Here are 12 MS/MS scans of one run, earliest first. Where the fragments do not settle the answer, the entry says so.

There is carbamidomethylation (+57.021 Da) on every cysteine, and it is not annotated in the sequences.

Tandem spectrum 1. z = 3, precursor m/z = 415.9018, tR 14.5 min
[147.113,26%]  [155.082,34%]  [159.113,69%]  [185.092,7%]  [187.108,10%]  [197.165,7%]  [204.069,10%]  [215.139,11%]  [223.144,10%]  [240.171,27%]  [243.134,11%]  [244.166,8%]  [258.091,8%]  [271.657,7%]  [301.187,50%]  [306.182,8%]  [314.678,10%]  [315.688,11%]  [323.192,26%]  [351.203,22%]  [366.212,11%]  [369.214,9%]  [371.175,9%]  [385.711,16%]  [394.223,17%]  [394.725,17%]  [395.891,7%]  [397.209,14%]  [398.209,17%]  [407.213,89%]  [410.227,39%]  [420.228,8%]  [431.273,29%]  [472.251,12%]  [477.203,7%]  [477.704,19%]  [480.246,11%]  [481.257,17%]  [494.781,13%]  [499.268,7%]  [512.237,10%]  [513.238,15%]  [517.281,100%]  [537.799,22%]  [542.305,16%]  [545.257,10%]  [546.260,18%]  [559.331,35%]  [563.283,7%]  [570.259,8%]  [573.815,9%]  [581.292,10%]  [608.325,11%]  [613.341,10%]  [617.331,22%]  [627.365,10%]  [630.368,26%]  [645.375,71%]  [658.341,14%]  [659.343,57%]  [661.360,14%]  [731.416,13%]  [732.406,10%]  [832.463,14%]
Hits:
- [Carbamyl]-KLETTAQQRK (probable, 90%)
Modifications: carbamylation on the N-terminus; Calculated monoisotopic mass: 1244.6837 Da
Annotation: y1+ (147.113), y3+ (431.273), y4+ (559.331), y5+ (630.368), y5++ (315.688), y6+ (731.416), y6++ (366.212), y7+ (832.463), y8++ (481.257), y9++ (537.799), y4-NH3+ (542.305), y4-NH3++ (271.657), y5-NH3+ (613.341), b3-NH3+ (397.209), prec-NH3+++ (410.227)

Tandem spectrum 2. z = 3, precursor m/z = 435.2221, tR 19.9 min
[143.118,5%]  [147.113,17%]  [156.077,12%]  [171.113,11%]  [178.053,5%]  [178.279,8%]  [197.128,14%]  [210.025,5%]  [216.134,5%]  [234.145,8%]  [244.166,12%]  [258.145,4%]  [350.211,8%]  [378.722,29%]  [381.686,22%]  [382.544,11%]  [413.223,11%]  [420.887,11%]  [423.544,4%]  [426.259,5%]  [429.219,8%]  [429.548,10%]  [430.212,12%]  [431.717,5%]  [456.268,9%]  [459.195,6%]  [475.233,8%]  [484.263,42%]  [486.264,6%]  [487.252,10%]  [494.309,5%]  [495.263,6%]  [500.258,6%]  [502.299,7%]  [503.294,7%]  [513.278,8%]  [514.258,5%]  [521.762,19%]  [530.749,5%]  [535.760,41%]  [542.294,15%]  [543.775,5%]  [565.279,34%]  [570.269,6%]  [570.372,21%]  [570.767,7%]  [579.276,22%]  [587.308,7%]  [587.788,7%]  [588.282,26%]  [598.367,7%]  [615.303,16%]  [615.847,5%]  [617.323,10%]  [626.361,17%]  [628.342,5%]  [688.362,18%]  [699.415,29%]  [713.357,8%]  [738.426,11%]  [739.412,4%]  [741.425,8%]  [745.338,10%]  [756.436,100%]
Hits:
- [Carbamyl]-DRSGFRPPNSK (favoured, 75%)
Annotation: y1+ (147.113), y2+ (234.145), y5+ (542.294), y9++ (495.263), y10+++ (382.544), b4+ (459.195), b6++ (381.686), b7++ (430.212), b9++ (535.760), b10++ (579.276), y2-H2O+ (216.134), b6-NH3+ (745.338), b10-H2O++ (570.269), b10-NH3++ (570.767), prec-H2O+++ (429.219), prec-NH3+++ (429.548)

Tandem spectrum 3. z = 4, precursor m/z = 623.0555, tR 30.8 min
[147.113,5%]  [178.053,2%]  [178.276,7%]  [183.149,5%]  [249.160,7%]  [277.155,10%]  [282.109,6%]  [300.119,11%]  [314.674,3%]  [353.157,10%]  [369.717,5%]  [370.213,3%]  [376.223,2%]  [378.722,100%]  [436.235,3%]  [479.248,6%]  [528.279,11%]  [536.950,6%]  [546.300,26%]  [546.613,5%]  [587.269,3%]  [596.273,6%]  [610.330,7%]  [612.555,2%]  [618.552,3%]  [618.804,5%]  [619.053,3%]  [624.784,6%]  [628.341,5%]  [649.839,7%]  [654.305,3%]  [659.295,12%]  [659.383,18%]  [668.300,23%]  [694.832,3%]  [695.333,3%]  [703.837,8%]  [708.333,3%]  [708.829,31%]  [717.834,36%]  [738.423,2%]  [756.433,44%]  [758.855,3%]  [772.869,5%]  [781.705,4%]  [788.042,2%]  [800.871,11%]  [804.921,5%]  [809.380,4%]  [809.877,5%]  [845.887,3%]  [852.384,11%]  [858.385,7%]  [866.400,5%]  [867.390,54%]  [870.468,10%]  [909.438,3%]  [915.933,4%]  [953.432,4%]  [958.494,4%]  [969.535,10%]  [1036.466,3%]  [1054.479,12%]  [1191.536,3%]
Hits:
- [Carbamyl]-TTRTFSDTTHGSVPSDPLGRADK (favoured, 65%)
Annotation: y1+ (147.113), y5+ (546.300), y6+ (659.383), y7+ (756.433), y7++ (378.722), y8++ (436.235), y9+ (958.494), y10++ (528.279), y13++ (649.839), y14+++ (479.248), y16+++ (546.613), b7+ (852.384), b8+ (953.432), b9+ (1054.479), b10+ (1191.536), b10++ (596.273), b11++ (624.784), b12++ (668.300), b13++ (717.834), b15++ (809.877), b16++ (867.390), b22+++ (781.705), y7-H2O+ (738.423), y7-H2O++ (369.717), b9-H2O+ (1036.466), b10-H2O++ (587.269), b12-H2O++ (659.295), b13-H2O++ (708.829), b15-H2O++ (800.871), b16-H2O++ (858.385), prec-H2O++++ (618.552), prec-NH3++++ (618.804), internal PSD-H2O (282.109), internal PSD (300.119), internal PLGRAD (610.330), prec-NH3++++ isotope (619.053)

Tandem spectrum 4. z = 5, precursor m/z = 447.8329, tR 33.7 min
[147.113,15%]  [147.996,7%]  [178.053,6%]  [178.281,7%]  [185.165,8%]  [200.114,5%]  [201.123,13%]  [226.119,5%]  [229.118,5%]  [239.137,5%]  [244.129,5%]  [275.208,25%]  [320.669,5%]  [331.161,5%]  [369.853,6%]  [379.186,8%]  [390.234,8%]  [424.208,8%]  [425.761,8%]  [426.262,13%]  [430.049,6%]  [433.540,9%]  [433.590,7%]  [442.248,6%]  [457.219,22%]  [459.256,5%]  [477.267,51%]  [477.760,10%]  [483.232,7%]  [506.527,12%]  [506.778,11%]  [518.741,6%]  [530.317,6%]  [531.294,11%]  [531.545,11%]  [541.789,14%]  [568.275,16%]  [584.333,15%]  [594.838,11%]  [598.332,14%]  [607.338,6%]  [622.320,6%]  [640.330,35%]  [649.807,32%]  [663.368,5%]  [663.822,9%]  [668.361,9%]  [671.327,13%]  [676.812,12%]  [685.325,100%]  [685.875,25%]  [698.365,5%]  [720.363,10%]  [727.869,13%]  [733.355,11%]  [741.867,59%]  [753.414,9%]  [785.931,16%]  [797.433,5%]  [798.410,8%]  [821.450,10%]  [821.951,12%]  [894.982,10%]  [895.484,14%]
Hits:
- [Carbamyl]-RPEGMHREVYALLYSDKK (probable, 85%)
Modifications: carbamylation on the N-terminus; Calculated monoisotopic mass: 2234.1266 Da
Annotation: y1+ (147.113), y2+ (275.208), y3+ (390.234), y4+ (477.267), y4++ (239.137), y5+ (640.330), y5++ (320.669), y6+ (753.414), b1+ (200.114), b4+ (483.232), b8++ (518.741), b9++ (568.275), b9+++ (379.186), b10++ (649.807), b10+++ (433.540), b11++ (685.325), b11+++ (457.219), b12++ (741.867), b13++ (798.410), y4-H2O+ (459.256), y5-H2O+ (622.320), b11-NH3++ (676.812), b12-NH3++ (733.355), internal EV-CO (201.123), internal EV (229.118), internal DK (244.129), internal SDK (331.161)

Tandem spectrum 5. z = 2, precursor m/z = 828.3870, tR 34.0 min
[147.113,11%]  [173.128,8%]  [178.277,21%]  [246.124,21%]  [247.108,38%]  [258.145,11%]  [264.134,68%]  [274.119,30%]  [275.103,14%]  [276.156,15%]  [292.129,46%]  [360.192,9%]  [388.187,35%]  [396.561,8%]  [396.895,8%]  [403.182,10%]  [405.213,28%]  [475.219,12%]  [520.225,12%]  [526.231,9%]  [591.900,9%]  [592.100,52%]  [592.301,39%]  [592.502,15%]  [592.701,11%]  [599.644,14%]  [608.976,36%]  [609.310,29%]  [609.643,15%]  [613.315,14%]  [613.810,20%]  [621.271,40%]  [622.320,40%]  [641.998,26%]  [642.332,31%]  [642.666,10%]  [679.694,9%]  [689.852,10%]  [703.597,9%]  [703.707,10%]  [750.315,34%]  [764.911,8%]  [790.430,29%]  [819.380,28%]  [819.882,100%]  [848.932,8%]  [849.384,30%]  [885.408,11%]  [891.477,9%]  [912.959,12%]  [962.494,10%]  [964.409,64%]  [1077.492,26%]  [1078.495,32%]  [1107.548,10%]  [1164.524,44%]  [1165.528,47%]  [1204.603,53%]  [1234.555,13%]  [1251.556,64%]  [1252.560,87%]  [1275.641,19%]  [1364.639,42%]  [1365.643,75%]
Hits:
- QYLSSLDVETDEEK (favoured, 65%)
- QYLSSLDIDTDEEK (outside chance, 35%)
Annotation, taking the likeliest candidate: y1+ (147.113), y2+ (276.156), y4+ (520.225), y5+ (621.271), y6+ (750.315), y7+ (849.384), y8+ (964.409), y9+ (1077.492), y10+ (1164.524), y12+ (1364.639), b2+ (292.129), b3+ (405.213), y2-H2O+ (258.145), b2-H2O+ (274.119), b2-NH3+ (275.103), b3-NH3+ (388.187), b4-NH3+ (475.219), b11-NH3+ (1234.555), a2+ (264.134), prec-H2O++ (819.380), internal SSLD (403.182), y9+ isotope (1078.495), y10+ isotope (1165.528)

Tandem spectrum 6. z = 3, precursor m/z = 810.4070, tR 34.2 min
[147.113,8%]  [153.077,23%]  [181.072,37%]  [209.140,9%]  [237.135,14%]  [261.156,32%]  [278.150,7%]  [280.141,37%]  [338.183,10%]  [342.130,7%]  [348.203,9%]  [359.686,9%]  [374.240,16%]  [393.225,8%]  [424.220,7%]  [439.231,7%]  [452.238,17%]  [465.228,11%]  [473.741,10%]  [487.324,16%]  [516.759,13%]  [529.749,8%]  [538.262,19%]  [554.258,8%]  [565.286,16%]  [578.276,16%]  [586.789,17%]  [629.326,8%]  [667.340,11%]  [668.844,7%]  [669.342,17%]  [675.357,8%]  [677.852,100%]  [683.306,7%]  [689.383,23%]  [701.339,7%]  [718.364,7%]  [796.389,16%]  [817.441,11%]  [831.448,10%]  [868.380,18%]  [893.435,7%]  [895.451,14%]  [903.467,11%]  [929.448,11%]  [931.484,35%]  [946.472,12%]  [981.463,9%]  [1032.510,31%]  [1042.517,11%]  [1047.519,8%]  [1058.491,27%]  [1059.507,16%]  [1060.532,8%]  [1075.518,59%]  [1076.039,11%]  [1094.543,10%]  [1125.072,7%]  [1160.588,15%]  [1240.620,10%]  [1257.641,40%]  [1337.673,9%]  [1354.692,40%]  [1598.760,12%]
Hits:
- [Carbamyl]-HVLTSHIDEPPTQNQSDLLNK (probable, 85%)
Modifications: carbamylation on the N-terminus; Calculated monoisotopic mass: 2428.1983 Da
Annotation: y1+ (147.113), y2+ (261.156), y3+ (374.240), y4+ (487.324), y6+ (689.383), y7+ (817.441), y8+ (931.484), y10+ (1160.588), y11+ (1257.641), y11++ (629.326), y12+ (1354.692), y12++ (677.852), y14+ (1598.760), y20++ (1125.072), b1+ (181.072), b2+ (280.141), b3+ (393.225), b6+ (718.364), b6++ (359.686), b7+ (831.448), b8+ (946.472), b8++ (473.741), b9+ (1075.518), b9++ (538.262), b10++ (586.789), y9-NH3+ (1042.517), y11-NH3+ (1240.620), y12-NH3+ (1337.673), y12-H2O++ (668.844), y12-NH3++ (669.342), a1+ (153.077), a9+ (1047.519), internal SHI (338.183), internal DEP (342.130), internal PPTQ (424.220), internal LTSH (439.231)

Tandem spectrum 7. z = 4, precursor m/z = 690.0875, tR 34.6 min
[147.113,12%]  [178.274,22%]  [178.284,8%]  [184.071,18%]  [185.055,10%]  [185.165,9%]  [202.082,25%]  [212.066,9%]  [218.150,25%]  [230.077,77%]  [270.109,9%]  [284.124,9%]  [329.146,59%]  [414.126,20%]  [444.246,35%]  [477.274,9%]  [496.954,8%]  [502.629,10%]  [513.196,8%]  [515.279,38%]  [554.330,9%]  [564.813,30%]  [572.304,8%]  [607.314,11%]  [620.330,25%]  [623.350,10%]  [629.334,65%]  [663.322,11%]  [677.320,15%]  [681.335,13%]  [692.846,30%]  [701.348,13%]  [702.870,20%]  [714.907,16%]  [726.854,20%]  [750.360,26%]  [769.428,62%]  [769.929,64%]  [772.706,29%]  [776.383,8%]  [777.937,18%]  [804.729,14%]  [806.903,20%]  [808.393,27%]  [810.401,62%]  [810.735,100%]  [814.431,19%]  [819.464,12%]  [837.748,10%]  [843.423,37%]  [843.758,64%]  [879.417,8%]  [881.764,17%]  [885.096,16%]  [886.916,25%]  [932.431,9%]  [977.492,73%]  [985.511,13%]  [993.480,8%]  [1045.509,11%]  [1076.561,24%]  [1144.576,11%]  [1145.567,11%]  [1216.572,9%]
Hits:
- NDVLSRSNVCIN[Deamidated]GNHVYLEQPEAK (secure, 98%)
Modifications: deamidation on N12; Calculated monoisotopic mass: 2756.3188 Da
Annotation: y1+ (147.113), y2+ (218.150), y4+ (444.246), y5+ (572.304), y6+ (701.348), y7+ (814.431), y8+ (977.492), y9+ (1076.561), y10++ (607.314), y12++ (692.846), y13++ (750.360), y14++ (806.903), y15++ (886.916), y17++ (993.480), y20+++ (772.706), y21+++ (810.401), y22+++ (843.423), y23+++ (881.764), b2+ (230.077), b3+ (329.146), b9+ (985.511), b2-H2O+ (212.066), a2+ (202.082), y21+++ isotope (810.735), y22+++ isotope (843.758)

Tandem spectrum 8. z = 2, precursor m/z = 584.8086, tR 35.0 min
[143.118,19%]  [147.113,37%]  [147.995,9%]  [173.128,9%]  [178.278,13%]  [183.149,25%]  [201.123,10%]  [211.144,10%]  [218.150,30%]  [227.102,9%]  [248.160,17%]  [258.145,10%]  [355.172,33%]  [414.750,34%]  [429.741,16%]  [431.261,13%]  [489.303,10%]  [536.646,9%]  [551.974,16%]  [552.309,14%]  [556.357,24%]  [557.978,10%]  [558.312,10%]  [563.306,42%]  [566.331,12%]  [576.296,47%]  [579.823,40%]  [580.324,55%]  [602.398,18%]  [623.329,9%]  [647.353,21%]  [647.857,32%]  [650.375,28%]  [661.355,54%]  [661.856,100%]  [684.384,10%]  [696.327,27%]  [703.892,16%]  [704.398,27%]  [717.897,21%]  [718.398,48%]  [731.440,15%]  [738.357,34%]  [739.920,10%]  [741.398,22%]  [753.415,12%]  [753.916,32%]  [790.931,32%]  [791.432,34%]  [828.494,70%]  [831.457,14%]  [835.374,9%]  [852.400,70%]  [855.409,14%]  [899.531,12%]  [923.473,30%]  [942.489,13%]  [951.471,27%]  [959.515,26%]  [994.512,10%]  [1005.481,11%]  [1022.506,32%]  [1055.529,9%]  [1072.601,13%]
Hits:
- [Carbamyl]-RYIFDNVAK (uncertain, 45%)
Annotation: y1+ (147.113), y2+ (218.150), y4+ (431.261), b4+ (623.329), b5+ (738.357), b6+ (852.400), b7+ (951.471), b8+ (1022.506), y2-NH3+ (201.123), b6-NH3+ (835.374), b8-NH3+ (1005.481), a7+ (923.473), a8+ (994.512), prec-NH3++ (576.296)

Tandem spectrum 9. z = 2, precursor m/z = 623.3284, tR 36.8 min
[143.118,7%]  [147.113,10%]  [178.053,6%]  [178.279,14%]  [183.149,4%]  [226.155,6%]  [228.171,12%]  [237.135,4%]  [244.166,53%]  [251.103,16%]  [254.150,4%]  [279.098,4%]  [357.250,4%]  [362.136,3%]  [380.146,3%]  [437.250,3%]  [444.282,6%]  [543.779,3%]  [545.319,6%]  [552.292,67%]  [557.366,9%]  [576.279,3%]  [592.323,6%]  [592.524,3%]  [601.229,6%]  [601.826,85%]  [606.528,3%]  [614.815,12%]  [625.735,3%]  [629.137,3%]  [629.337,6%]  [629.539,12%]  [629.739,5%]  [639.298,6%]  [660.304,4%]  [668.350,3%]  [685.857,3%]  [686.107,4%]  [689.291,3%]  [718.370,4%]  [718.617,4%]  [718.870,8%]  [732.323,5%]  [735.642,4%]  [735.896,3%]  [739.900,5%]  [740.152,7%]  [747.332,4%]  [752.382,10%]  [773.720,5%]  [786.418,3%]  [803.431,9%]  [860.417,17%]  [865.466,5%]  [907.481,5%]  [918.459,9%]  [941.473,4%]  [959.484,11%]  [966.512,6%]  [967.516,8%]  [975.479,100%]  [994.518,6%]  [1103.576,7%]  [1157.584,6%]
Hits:
- [Carbamyl]-VKGDMDISLPK (probable, 90%)
Modifications: carbamylation on the N-terminus; Calculated monoisotopic mass: 1244.6435 Da
Annotation: y1+ (147.113), y2+ (244.166), y3+ (357.250), y4+ (444.282), y5+ (557.366), y7+ (803.431), y8+ (918.459), y9+ (975.479), y10+ (1103.576), y10++ (552.292), b6+ (689.291), y2-H2O+ (226.155), y10-NH3++ (543.779), b2-NH3+ (254.150), prec-NH3++ (614.815)

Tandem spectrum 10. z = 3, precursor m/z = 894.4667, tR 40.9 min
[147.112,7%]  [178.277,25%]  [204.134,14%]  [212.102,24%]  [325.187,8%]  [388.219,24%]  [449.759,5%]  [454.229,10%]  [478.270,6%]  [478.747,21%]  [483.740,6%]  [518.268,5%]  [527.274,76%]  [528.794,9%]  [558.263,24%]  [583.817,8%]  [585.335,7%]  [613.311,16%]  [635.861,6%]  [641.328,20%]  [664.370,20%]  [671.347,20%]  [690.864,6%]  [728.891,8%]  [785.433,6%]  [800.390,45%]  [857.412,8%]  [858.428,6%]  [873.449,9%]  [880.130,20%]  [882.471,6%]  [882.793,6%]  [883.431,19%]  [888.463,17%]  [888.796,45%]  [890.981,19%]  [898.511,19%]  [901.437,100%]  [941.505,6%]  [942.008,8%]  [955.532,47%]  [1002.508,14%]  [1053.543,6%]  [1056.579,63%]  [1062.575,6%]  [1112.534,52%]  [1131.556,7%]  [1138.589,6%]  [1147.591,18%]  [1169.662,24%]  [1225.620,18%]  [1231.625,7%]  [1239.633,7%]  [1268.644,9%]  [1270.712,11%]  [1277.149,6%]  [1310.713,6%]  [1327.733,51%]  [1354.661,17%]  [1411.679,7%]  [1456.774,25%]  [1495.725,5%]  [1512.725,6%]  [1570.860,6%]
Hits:
- [Carbamyl]-GSRVDIETPNLEGTLTGPRLGSPSGK (favoured, 75%)
Annotation: y1+ (147.112), y2+ (204.134), y4+ (388.219), y9+ (898.511), y9++ (449.759), y10+ (955.532), y10++ (478.270), y11+ (1056.579), y11++ (528.794), y12+ (1169.662), y12++ (585.335), y13+ (1270.712), y13++ (635.861), y14+ (1327.733), y14++ (664.370), y15+ (1456.774), y15++ (728.891), y16++ (785.433), y18++ (890.981), y19++ (941.505), y21++ (1062.575), b5+ (558.263), b6+ (671.347), b7+ (800.390), b8+ (901.437), b10+ (1112.534), b11+ (1225.620), b11++ (613.311), b12+ (1354.661), b13+ (1411.679), b14+ (1512.725), b22++ (1147.591), b24++ (1239.633), y14-NH3+ (1310.713), y18-NH3++ (882.471), b8-H2O+ (883.431), b22-H2O++ (1138.589), prec-H2O+++ (888.463), prec-NH3+++ (888.796), internal PN (212.102), internal PNL (325.187), internal PNLE (454.229), y19++ isotope (942.008)

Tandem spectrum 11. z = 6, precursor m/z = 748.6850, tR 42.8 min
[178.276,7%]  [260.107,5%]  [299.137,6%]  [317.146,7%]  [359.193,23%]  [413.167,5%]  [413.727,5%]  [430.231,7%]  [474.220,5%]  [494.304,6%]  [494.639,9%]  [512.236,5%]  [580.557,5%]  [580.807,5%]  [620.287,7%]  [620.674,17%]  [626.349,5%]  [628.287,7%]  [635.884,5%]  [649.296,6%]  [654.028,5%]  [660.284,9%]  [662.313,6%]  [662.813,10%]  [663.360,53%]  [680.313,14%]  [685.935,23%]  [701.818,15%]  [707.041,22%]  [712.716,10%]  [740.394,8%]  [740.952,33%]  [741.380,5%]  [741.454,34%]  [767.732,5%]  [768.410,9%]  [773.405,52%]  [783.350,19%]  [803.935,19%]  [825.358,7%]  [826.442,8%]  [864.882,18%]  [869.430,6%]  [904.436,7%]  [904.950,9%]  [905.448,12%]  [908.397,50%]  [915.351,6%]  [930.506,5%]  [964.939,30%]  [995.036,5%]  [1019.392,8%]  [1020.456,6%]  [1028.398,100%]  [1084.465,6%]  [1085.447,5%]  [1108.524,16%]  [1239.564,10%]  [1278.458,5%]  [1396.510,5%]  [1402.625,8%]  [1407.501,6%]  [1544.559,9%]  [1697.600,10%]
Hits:
- QRLFENLRMLPHAPGVQMQAIPEDAVHEDSGDEDGEDPDK with an M+1 precursor (probable, 90%)
Modifications: none; Calculated monoisotopic mass: 4485.0601 Da
Annotation: y3+ (359.193), y4+ (474.220), y6+ (660.284), y12+ (1278.458), y13+ (1407.501), y14+ (1544.559), y17++ (915.351), y19++ (1028.398), y19+++ (685.935), b12++ (768.410), b13++ (803.935), b16++ (930.506), b16+++ (620.674), b17+++ (663.360), b18+++ (707.041), b20+++ (773.405), internal QM (260.107), internal PEDA (413.167), internal PEDAV (512.236), internal PEDAVH (649.296)

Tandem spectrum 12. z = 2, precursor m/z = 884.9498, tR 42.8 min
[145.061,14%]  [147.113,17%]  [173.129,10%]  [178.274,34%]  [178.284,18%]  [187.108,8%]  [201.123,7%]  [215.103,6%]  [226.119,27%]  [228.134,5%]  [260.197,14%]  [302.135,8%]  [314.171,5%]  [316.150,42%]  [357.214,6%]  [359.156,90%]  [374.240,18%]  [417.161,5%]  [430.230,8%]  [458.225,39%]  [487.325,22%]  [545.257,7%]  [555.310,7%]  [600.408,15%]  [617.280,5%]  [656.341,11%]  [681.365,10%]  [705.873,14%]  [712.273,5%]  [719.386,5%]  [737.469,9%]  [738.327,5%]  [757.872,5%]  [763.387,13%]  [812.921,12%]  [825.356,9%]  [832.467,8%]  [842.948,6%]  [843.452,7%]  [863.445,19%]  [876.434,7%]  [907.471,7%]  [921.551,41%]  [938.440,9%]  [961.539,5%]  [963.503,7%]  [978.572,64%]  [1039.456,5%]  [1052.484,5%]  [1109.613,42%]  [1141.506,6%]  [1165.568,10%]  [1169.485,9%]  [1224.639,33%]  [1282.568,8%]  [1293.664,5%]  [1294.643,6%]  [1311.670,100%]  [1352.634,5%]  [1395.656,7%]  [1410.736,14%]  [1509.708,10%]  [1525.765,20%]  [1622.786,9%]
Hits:
- [Carbamyl]-TVDVSDMGPSHIINIK (probable, 90%)
Modifications: carbamylation on the N-terminus; Calculated monoisotopic mass: 1767.8825 Da
Annotation: y1+ (147.113), y2+ (260.197), y3+ (374.240), y4+ (487.325), y5+ (600.408), y6+ (737.469), y8+ (921.551), y9+ (978.572), y10+ (1109.613), y10++ (555.310), y11+ (1224.639), y12+ (1311.670), y12++ (656.341), y13+ (1410.736), y13++ (705.873), y14+ (1525.765), y14++ (763.387), y15++ (812.921), b1+ (145.061), b3+ (359.156), b4+ (458.225), b5+ (545.257), b11+ (1169.485), b12+ (1282.568), b13+ (1395.656), b14+ (1509.708), b15+ (1622.786), y3-NH3+ (357.214), y9-NH3+ (961.539), y12-H2O+ (1293.664), y12-NH3+ (1294.643), b2-H2O+ (226.119), a4+ (430.230), prec-NH3++ (876.434), internal VS (187.108), internal VD (215.103), internal IN (228.134), internal DVS (302.135), internal VDV (314.171), internal DVSD (417.161)

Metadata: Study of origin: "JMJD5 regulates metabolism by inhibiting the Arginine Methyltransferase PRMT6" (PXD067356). The study's record names Homo sapiens and Mus musculus. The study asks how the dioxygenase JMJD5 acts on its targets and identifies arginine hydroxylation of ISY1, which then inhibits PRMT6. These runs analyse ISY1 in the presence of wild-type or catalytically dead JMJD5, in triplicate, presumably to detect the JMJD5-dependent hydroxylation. The protein sample was treated with trypsin for digestion. Fragment spectra were generated by HCD and measured on Orbitrap Fusion Lumos.